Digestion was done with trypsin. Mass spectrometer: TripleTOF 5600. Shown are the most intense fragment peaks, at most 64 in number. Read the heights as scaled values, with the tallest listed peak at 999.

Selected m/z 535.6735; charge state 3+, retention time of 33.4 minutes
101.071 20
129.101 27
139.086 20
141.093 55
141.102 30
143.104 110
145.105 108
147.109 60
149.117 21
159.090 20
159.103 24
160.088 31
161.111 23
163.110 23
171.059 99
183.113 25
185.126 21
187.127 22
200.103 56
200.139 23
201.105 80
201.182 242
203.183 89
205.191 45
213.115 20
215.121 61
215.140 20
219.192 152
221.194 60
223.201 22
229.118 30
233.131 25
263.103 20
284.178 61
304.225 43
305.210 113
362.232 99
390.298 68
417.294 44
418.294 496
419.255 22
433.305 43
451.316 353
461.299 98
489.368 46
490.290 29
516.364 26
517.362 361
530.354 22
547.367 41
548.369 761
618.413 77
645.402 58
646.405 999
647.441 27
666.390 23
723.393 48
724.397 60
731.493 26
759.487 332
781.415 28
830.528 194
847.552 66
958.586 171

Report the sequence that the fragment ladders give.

Precursor m/z 535.6735, charge 3+, neutral mass 1603.999 Da.

y ladder (C-terminus first), start = water + proton (19.018):
y1 451.316: +432.298 = K(+304.21)
y2 548.369: +97.053 = P
y3 647.441: +99.072 = V
The last y ion falls 957.56 short of MH+, which corresponds to an unassigned stretch

b-ion series, N-terminus onward, starting at 1.007 (a proton):
b1 418.294: +417.287 = L/I with the terminal +304.21
b2 517.362: +99.068 = V
b3 646.405: +129.043 = E
b4 759.487: +113.082 = L/I
b5 830.528: +71.041 = A
b6 958.586: +128.058 = Q
From the last b ion up to MH+ less water: 628.41 = an unassigned stretch

Peptide matched to the spectrum: (itraq8)-LVEIAQVPK(itraq8), computed mass 1604.012 Da. Caveat: nothing in these steps tells L from I.

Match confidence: 99%
Annotated peaks: 101.07 = Imm-Q | 185.13 = internal IA | 200.10 = internal AQ | 229.12 = internal VE | 305.21 = tag ion | 390.30 = a1 | 418.29 = b1 | 433.31 = y1-H2O | 451.32 = y1 | 489.37 = a2 | 517.36 = b2 | 548.37 = y2 | 618.41 = a3 | 646.41 = b3 | 647.44 = y3 | 731.49 = a4 | 759.49 = b4 | 830.53 = b5 | 958.59 = b6